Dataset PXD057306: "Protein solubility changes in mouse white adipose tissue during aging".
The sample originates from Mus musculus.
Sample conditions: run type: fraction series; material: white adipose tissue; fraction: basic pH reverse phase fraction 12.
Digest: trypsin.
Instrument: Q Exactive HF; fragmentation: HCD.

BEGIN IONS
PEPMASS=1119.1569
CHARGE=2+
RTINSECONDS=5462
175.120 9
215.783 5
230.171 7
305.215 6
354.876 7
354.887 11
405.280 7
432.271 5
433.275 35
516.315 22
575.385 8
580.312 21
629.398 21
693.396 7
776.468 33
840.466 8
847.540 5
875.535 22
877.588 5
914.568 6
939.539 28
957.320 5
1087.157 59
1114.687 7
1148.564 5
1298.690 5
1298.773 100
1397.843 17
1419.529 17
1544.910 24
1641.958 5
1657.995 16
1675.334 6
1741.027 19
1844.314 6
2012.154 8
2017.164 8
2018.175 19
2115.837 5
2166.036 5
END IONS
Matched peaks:
- 175.120: y1
- 516.315: y4
- 914.568: y8
- 1114.687: y10
- 1298.773: y12
- 1397.843: y13
- 1544.910: y14
- 1657.995: y15
- 433.275: b1
- 580.312: b2
- 693.396: b3
- 840.466: b4
- 939.539: b5
- 1741.027: y16-64
- 629.398: b3-64
- 776.468: b4-64
- 875.535: b5-64
- 405.280: a1
- 1087.157: precursor-64^2
- 305.215: whole tag
Sequence: [TMTpro]-QM[Oxidation]IFVPSSIALLTVLER, confident, 99%
Chemical formula: C96[13C]7H174N22[15N]2O28S | Error: +7.5 ppm | Share of listed intensity explained: 76% | Source protein: Estradiol 17-beta-dehydrogenase 11 (Hsd17b11, Q9EQ06) | Residues: 255-271 | Protein's organism: Mus musculus